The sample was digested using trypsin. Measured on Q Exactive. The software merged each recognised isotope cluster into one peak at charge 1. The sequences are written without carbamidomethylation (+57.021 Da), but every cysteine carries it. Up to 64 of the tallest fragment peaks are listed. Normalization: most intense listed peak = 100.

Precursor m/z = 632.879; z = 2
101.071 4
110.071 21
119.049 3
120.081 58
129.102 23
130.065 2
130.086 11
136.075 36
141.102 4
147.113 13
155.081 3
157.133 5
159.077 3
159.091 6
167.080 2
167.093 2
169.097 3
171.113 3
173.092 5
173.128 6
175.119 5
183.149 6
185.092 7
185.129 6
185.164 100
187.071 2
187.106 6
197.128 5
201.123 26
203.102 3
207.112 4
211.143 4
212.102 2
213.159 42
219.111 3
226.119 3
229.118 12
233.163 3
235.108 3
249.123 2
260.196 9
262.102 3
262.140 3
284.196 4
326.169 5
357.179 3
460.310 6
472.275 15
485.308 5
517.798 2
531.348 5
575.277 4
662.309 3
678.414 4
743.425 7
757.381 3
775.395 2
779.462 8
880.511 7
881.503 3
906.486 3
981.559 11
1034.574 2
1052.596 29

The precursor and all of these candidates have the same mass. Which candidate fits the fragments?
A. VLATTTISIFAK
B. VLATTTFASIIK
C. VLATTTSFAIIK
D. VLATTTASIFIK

It's B: VLATTTFASIIK. Matching the b and y ions to the spectrum gives 8 for A, 11 for B, 9 for C and 9 for D.

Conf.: high, 99%
Peak assignments: imm(F) at 120.081; y1-H2O+ at 129.102; y1-NH3+ at 130.086; y1+ at 147.113; AT-H2O internal at 155.081; LA-CO internal at 157.133; AS internal at 159.077; AT internal at 173.092; SI-CO internal at 173.128; TT-H2O internal at 185.092; LA internal at 185.129; a2+ at 185.164; SI internal at 201.123; TT internal at 203.102; b2+ at 213.159; FA internal at 219.111; TF internal at 249.123; y2+ at 260.196; b3+ at 284.196; y4+ at 460.310; y10-H2O++ at 517.798; y5+ at 531.348; y6+ at 678.414; y7+ at 779.462; y8+ at 880.511; y9+ at 981.559; y10+ at 1052.596